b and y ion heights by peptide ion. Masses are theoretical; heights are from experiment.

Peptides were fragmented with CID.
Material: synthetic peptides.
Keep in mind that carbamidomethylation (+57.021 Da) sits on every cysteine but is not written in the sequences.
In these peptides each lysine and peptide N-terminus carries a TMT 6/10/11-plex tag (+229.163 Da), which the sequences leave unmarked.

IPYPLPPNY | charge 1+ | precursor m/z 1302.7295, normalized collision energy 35
813.507 <999> "b5+" / 960.483 <939> "y8+" / 490.230 <679> "y4+" / 700.423 <240> "b4+" / 603.370 <230> "b3+" / 1121.656 <170> "b8+" /
863.430 <40> "y7+" / 393.177 <30> "y3+" / 910.560 <30> "b6+" / 440.307 <10> "b2+"

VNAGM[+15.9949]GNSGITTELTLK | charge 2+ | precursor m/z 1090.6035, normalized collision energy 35
1034.630 <999> "y7+" / 376.276 <749> "y1+" / 590.407 <749> "y3+" / 703.492 <749> "y4+" / 489.360 <500> "y2+" / 933.582 <500> "y6+" /
1146.578 <500> "b10+" / 1204.735 <500> "y9+" / 1291.767 <500> "y10+" / 1462.831 <500> "y12+" / 1477.715 <500> "b13+" / 1590.799 <500> "b14+" /
443.282 <250> "b2+" / 514.319 <250> "b3+" / 571.340 <250> "b4+" / 832.534 <250> "y5+" / 1147.714 <250> "y8+" / 1247.625 <250> "b11+" /
1691.847 <250> "b15+" / 1804.931 <250> "b16+"

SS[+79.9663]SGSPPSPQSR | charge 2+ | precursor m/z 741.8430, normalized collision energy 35
768.400 <999> "y7+" / 671.347 <270> "y6+" / 999.485 <250> "y10+" / 487.262 <200> "y4+" / 715.286 <200> "b5+" / 628.254 <90> "b4+" /
855.432 <90> "y8+" / 912.453 <70> "y9+" / 484.201 <60> "b2+" / 317.202 <40> "b1+" / 571.233 <40> "b3+" / 384.704 <20> "y7++" /
574.294 <20> "y5+" / 812.339 <20> "b6+" / 996.424 <20> "b8+" / 1308.567 <20> "b11+" / 262.151 <10> "y2+" / 390.210 <10> "y3+" /
428.220 <10> "y8++" / 456.730 <10> "y9++" / 583.746 <10> "y11++" / 909.392 <10> "b7+" / 1166.484 <10> "y11+" / 1221.535 <10> "b10+"